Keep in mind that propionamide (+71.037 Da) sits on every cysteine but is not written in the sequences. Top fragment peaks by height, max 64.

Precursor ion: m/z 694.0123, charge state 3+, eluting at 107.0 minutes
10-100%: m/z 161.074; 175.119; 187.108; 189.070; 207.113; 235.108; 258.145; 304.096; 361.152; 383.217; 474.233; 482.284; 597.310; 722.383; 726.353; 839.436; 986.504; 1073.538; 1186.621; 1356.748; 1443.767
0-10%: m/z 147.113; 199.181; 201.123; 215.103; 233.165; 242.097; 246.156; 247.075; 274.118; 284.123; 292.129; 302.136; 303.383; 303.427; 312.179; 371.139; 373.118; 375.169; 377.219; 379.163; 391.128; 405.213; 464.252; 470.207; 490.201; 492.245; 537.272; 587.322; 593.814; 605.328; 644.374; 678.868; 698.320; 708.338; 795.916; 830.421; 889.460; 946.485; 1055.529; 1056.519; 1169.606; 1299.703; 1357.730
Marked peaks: 161.074 (a2), 175.119 (y1), 187.108 (int(VS)), 189.070 (b2), 201.123 (int(LS)), 207.113 (int(SF-CO)), 215.103 (int(DV)), 235.108 (int(SF)), 247.075 (int(MD)), 258.145 (int(SGI)), 274.118 (int(FSG-H2O)), 284.123 (int(DVS-H2O)), 292.129 (int(FSG)), 302.136 (int(DVS)), 304.096 (b3), 312.179 (y2), 379.163 (int(SFSG)), 383.217 (y3), 405.213 (int(FSGI)), 482.284 (y4), 490.201 (b5), 537.272 (y9++), 593.814 (y10++), 597.310 (y5), 678.868 (y12++), 708.338 (y6-H2O), 722.383 (y13++), 726.353 (y6), 795.916 (y14++), 830.421 (y15-H2O++), 839.436 (y7), 946.485 (y17++), 986.504 (y8), 1055.529 (y9-H2O), 1056.519 (y9-NH3), 1073.538 (y9), 1186.621 (y10), 1299.703 (y11), 1443.767 (y13)
Candidates:
1. GMDVSFSGILSFIEDVAHR - 98%
Modifications: none | Calculated monoisotopic mass: 2079.0095 Da | Cleavages seen: 16 of 18 | Protein's organism: Homo sapiens | Precursor neutral mass: 2079.015 Da | Residues whose order the peaks leave open: G1-M2, V4-S5

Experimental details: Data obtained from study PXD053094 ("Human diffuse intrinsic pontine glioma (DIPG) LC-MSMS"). The sample under study is from Homo sapiens. Experimental condition: material: anti-Flag immunoprecipitate from whole-cell lysate; extract: Flag affinity pull-down, SDS-PAGE gel bands. Proteins were subjected to digestion with trypsin. Instrument and fragmentation method: Q Exactive HF, HCD.